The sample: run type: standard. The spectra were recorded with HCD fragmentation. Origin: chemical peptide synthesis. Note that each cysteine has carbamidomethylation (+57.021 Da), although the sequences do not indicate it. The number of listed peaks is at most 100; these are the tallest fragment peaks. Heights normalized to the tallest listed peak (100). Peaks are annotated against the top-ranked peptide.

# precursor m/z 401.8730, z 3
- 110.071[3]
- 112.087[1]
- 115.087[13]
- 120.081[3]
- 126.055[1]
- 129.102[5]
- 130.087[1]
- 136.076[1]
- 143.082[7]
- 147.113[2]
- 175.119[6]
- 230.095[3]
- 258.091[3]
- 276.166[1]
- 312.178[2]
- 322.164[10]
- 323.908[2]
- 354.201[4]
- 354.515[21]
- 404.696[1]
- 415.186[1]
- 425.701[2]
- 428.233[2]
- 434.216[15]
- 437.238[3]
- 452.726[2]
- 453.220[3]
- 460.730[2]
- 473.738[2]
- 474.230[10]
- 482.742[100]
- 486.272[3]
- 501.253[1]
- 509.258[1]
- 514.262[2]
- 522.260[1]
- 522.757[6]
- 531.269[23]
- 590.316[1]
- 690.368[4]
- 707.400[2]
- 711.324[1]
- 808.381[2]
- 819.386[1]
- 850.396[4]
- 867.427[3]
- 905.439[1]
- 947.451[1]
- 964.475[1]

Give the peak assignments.
112.087,immonium R-NH3
115.087,a2
120.081,immonium F
143.082,b2
175.119,y1
230.095,int PC-CO
258.091,int PC
276.166,y2
322.164,y8³⁺
354.201,y6²⁺
354.515,y9³⁺
425.701,y7-NH3²⁺
434.216,y7²⁺
473.738,y8-H2O²⁺
474.230,y8-NH3²⁺
482.742,y8²⁺
522.260,y9-H2O²⁺
522.757,y9-NH3²⁺
531.269,y9²⁺
690.368,y6-NH3
707.400,y6
850.396,y7-NH3
867.427,y7
947.451,y8-NH3
964.475,y8

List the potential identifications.
AAPPCGFARTR (prob. 0.99)